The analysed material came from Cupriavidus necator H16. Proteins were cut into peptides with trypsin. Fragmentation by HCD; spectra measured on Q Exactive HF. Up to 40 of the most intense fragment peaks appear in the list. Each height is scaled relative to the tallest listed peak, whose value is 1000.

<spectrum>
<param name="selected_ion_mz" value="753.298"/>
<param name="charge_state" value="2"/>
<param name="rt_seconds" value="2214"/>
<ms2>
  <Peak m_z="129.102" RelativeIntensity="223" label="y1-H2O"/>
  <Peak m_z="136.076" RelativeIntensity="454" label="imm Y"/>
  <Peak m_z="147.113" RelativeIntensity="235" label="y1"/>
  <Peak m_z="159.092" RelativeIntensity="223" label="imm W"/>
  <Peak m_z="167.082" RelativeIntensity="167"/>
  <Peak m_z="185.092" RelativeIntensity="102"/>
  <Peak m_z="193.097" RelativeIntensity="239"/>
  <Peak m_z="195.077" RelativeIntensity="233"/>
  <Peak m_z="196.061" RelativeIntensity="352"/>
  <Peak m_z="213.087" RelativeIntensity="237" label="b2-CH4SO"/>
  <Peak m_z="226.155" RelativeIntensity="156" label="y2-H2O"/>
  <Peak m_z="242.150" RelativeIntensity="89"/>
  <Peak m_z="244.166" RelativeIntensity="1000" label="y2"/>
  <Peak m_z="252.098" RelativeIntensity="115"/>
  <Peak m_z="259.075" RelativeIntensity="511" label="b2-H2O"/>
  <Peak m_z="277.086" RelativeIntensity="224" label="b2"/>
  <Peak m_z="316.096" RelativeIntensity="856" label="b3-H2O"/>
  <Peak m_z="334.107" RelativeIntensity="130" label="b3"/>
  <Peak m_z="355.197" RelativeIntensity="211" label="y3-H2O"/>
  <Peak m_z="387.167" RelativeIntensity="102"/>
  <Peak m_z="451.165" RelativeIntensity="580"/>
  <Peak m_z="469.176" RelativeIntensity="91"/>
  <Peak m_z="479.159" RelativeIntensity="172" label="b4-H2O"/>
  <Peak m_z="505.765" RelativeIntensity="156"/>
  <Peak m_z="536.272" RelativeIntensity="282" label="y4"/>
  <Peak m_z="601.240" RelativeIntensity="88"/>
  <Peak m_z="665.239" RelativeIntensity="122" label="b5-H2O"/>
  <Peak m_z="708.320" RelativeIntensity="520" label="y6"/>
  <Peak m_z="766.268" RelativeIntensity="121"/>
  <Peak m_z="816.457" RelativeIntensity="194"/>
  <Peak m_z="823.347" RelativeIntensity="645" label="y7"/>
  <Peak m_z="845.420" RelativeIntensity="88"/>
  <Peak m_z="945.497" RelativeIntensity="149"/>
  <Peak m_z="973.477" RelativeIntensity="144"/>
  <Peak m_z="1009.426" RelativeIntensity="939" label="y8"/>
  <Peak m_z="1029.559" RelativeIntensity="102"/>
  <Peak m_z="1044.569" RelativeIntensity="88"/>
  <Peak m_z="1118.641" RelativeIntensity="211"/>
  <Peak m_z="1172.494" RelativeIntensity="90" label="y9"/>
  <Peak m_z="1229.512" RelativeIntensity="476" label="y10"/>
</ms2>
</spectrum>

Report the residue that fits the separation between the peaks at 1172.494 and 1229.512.
Taking the difference yields 57.018, in agreement with glycine (G), residue mass 57.021.

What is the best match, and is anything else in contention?
1. EM[Oxidation]GYWDGDYEPK 99%